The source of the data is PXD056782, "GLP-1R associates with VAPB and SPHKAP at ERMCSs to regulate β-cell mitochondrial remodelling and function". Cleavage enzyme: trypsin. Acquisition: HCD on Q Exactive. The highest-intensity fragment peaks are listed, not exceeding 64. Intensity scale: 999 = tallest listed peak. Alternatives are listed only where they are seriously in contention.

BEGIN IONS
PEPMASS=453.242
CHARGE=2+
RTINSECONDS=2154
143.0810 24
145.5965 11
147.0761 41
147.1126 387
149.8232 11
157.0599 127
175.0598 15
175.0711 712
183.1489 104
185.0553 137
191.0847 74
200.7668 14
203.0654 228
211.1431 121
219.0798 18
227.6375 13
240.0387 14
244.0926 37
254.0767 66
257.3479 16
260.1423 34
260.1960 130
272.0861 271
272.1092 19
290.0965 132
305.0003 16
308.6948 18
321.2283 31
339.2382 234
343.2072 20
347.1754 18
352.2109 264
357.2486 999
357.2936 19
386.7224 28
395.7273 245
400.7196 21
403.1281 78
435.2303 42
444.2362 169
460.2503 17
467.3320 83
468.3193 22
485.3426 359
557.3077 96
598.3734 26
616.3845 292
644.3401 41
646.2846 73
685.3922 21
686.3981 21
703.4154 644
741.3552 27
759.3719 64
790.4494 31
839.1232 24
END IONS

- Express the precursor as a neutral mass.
  Multiplying (m/z − 1.00728) by 2 gives a neutral mass of 904.469 Da.

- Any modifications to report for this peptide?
  No modification to report.

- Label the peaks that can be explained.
  y1 147.1126, a2 175.0711, PL-CO internal 183.1489, b2-H2O 185.0553, SM-CO internal 191.0847, b2 203.0654, PL internal 211.1431, SM internal 219.0798, MK internal 260.1423, y2 260.1960, b3-H2O 272.0861, b3 290.0965, y5++ 308.6948, y3-H2O 339.2382, y6-H2O++ 343.2072, SMK internal 347.1754, y6++ 352.2109, y3 357.2486, y7-H2O++ 386.7224, y7++ 395.7273, b4-H2O 403.1281, precursor-H2O++ 444.2362, y4-H2O 467.3320, y4-NH3 468.3193, y4 485.3426, y5 616.3845, b6 646.2846, y6 703.4154, b7-H2O 741.3552, b7 759.3719, y7 790.4494

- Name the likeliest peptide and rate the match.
  DSSMKPLK, probability 99%

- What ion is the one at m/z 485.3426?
  The annotation at m/z 485.3426 is y4, which stands for the last 4 residues (KPLK), charge 1+.

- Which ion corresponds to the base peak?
  The ion y3 gives the peak at m/z 357.2486; it corresponds to the last 3 residues (PLK), charge 1+.